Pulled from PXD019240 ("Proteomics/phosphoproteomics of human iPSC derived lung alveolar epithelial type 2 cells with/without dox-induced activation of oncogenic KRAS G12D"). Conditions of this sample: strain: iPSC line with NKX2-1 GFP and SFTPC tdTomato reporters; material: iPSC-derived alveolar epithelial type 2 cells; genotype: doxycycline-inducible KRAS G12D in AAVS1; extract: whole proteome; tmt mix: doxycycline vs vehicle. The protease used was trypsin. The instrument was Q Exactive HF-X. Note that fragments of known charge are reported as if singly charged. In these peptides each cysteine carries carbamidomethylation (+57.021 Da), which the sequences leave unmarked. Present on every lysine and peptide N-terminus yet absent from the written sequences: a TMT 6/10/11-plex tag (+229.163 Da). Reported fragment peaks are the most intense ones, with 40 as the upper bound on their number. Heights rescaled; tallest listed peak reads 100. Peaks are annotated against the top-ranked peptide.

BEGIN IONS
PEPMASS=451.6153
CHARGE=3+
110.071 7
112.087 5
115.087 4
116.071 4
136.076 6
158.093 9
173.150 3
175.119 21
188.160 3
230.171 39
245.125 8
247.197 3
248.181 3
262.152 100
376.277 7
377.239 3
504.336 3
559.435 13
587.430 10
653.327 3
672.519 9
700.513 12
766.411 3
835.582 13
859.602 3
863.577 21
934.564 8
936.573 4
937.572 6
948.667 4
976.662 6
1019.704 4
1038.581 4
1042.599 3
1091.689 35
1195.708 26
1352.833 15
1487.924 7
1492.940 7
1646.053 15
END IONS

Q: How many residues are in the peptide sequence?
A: 7 residues long.

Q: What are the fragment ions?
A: 262.152: y2, 230.171: cleaved tag, 1091.689: b5, 175.119: y1, 863.577: b3, 1352.833: p, 559.435: a1, 835.582: a3, 700.513: b2, 587.430: b1, 672.519: a2, 158.093: y1-NH3, 245.125: y2-NH3, 136.076: imm(Y), 976.662: b4, 112.087: imm(R-NH3), 948.667: a4, 766.411: y6, 653.327: y5

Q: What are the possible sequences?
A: KLYIDSR (confidence 99%)

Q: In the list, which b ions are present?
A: b1, b2, b3, b4 and b5.

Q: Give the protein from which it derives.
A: Vesicle-trafficking protein SEC22b (SEC22B, O75396), residues 124 to 130.

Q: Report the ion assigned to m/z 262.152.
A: The identity of the m/z 262.152 peak is y2: the last 2 residues (SR), charge 1+.